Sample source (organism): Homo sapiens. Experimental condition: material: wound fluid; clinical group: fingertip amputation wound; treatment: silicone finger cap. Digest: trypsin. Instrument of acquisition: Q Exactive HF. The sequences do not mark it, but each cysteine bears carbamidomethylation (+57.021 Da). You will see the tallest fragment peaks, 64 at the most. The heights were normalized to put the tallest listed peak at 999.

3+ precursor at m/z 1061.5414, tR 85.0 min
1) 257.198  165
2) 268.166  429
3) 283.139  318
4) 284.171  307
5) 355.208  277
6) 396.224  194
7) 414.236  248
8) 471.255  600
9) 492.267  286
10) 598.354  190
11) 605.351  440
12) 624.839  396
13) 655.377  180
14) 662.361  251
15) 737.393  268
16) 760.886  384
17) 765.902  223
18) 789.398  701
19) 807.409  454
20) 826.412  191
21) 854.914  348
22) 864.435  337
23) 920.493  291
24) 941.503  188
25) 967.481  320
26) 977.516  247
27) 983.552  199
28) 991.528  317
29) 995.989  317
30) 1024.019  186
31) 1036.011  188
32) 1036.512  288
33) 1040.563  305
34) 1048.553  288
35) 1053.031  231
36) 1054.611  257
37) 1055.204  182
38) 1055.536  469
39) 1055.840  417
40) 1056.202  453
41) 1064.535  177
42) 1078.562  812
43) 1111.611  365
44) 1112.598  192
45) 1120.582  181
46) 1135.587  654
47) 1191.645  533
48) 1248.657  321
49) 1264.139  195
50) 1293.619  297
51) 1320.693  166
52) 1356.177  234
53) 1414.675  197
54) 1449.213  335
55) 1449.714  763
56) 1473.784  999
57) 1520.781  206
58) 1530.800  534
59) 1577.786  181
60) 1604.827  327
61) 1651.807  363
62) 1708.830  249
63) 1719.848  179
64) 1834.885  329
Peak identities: none
Peptide: unknown
Observed mass: 3181.602 Da